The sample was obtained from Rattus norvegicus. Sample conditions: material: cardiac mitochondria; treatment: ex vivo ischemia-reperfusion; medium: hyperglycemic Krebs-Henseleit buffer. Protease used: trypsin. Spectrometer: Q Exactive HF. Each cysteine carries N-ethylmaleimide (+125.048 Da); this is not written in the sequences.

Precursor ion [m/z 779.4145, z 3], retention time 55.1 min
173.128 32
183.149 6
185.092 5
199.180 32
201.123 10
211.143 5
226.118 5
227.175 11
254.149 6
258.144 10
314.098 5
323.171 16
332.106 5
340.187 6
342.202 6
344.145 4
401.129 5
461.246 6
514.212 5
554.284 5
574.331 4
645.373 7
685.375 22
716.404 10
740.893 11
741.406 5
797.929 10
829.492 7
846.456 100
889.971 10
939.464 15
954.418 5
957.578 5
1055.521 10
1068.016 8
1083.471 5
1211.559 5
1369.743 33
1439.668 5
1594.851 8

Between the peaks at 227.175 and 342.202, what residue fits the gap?
It works out to 115.027, which fits aspartate (D) (residue mass 115.027).

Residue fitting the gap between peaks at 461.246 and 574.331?
The interval measures 113.085 and matches leucine or isoleucine (L/I), residue mass 113.084.

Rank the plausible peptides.
ILDDTSPPQPGEEKLAALTAGGR
ID confidence: very likely

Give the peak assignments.
y17++ 846.456, y14+ 1369.743, a2+ 199.180, y14++ 685.375, internal PPQ 323.171, b2+ 227.175, y15-NH3++ 740.893, y16++ 797.929, y8+ 716.404, y18++ 889.971, y21++ 1055.521, internal EK 258.144, y16+ 1594.851, y9+ 829.492, y7+ 645.373, y5+ 461.246, b3+ 342.202, internal DDT-H2O 314.098, internal PQ 226.118, y10+ 957.578, internal SP 185.092, internal DDT 332.106, y6+ 574.331, internal LDD 344.145

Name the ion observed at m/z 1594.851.
What appears at m/z 1594.851 is y16+, namely the last 16 residues (PQPGEEKLAALTAGGR), charge 1+.